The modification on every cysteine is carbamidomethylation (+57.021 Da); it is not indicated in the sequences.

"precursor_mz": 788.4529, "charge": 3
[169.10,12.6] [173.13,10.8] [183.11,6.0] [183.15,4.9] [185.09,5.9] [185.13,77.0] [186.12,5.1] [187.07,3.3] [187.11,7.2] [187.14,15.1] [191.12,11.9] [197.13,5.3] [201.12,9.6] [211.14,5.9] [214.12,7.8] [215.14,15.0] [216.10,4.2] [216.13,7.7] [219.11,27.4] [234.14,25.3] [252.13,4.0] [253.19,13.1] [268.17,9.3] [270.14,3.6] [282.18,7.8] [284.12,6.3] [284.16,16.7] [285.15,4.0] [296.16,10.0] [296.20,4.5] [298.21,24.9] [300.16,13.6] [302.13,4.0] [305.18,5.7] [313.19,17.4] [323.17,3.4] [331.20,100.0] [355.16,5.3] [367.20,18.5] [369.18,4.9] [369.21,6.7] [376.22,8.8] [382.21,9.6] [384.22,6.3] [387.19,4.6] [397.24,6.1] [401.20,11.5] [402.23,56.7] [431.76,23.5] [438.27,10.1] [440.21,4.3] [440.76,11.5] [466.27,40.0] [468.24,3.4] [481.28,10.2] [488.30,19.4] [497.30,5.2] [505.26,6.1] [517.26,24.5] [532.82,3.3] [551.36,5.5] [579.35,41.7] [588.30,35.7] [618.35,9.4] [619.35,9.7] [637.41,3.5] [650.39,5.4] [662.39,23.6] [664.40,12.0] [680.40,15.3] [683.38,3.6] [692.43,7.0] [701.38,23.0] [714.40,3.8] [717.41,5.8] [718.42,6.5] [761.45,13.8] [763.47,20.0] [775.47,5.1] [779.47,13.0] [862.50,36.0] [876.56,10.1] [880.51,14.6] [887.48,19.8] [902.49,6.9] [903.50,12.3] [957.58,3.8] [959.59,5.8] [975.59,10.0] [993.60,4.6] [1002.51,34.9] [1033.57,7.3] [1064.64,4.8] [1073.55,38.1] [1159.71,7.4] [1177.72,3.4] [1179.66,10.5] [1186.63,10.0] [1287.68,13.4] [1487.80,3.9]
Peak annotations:
169.10,int. AP
173.13,int. TV-CO
183.11,int. TV-H2O
183.15,int. LP-CO
185.09,int. PS
185.13,b2
187.07,int. AD
187.11,int. VS
187.14,int. IT-CO
197.13,int. IT-H2O
201.12,int. TV
211.14,int. LP
215.14,int. IT
216.13,y2-H2O
234.14,y2
252.13,int. PTA-H2O
270.14,int. PTA
282.18,int. ALP
284.12,int. DAP
296.16,int. PPT
298.21,b3
300.16,int. LAD
302.13,int. DVS
313.19,y3-H2O
331.20,y3
355.16,int. ADAP
367.20,int. PPTA
369.21,int. PTAV
384.22,y4-H2O
387.19,int. SLAD
401.20,int. TLAD
402.23,y4
466.27,int. PPTAV
517.26,y5
579.35,int. PPTAVI
588.30,y6
664.40,b7
701.38,y7
763.47,b8
876.56,b9
887.48,y9
959.59,b10-H2O
1002.51,y10
1033.57,y21(2+)
1073.55,y11
1159.71,b12-H2O
1177.72,b12
1186.63,y12
1287.68,y13
1487.80,y15
Peptide call: IALPPTAVITVTLADVSLADAPSK 0.99
Modified residues: none | Share of listed intensity explained: 65% | Bond coverage: 16 of 23 | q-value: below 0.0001 | Neutral mass: 2362.337 Da | Residues whose order the peaks leave open: I1-A2, P4-A7, T10-V11, V16-S17, S23-K24

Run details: Species: Aliivibrio salmonicida LFI1238. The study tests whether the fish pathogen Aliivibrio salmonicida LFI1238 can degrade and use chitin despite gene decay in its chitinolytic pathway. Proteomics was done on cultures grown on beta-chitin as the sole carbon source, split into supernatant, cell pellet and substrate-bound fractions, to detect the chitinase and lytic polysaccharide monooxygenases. Recorded for this sample: strain: LFI1238; medium: minimal medium with 1% beta-chitin as sole carbon source; time: mid-exponential phase. Proteins were cut into peptides with trypsin. Fragment spectra were generated by HCD and measured on Q Exactive.